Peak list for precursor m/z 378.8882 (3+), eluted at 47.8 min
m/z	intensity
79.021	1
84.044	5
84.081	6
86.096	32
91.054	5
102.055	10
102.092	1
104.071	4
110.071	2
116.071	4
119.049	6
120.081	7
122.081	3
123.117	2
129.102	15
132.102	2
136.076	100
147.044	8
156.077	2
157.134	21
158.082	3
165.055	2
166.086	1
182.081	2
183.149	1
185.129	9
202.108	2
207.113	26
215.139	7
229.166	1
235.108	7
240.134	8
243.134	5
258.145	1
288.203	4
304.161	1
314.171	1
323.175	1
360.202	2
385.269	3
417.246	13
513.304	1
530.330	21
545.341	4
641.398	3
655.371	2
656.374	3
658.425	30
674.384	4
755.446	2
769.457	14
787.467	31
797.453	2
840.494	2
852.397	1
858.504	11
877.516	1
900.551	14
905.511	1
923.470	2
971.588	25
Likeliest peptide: YAIEKIERI
Estimated probability: 0.99
Next best: none
PTMs: none
Formula: C52H87N13O15
Theoretical neutral mass: 1133.6445 Da
Error: -1.5 ppm
Cleavages seen: 8 of 8
Protein: Protein mono-ADP-ribosyltransferase PARP15 (PARP15, Q460N3)
Taxon: Homo sapiens
Precursor neutral mass: 1133.643 Da
Residues whose order the peaks leave open: none
Assignments: 84.044 is imm(E-H2O); 84.081 is imm(K-NH3); 86.096 is imm(L/I); 102.055 is imm(E); 132.102 is y1; 136.076 is imm(Y); 157.134 is internal AI-CO; 185.129 is internal AI; 207.113 is a2; 215.139 is internal IE-CO; 235.108 is b2; 240.134 is internal EK-H2O; 243.134 is internal IE; 258.145 is internal EK; 288.203 is y2; 314.171 is internal AIE; 417.246 is y3; 513.304 is y4-NH3; 530.330 is y4; 641.398 is y5-NH3; 658.425 is y5; 769.457 is y6-H2O; 787.467 is y6; 900.551 is y7; 971.588 is y8

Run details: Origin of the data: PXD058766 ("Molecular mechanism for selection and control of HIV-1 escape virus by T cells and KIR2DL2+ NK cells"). Species listed for the study: Homo sapiens and Human immunodeficiency virus 1. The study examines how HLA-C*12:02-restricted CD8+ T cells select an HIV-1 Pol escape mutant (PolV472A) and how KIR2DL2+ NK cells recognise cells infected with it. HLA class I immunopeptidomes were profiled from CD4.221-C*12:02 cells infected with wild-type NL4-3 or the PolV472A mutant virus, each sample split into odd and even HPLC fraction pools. Sample conditions: strain: CD4.221-C*12:02; material: B lymphoblastoid cells; treatment: HIV-1 NL4-3 PolV472A infection; genotype: virus Pol V472A mutant; time: 3 days post infection; extract: HLA class I peptides (W6/32 immunoprecipitation); fraction: even fraction pool. Measurement was carried out with no protease digestion. Measurements were performed with Q Exactive HF as the instrument.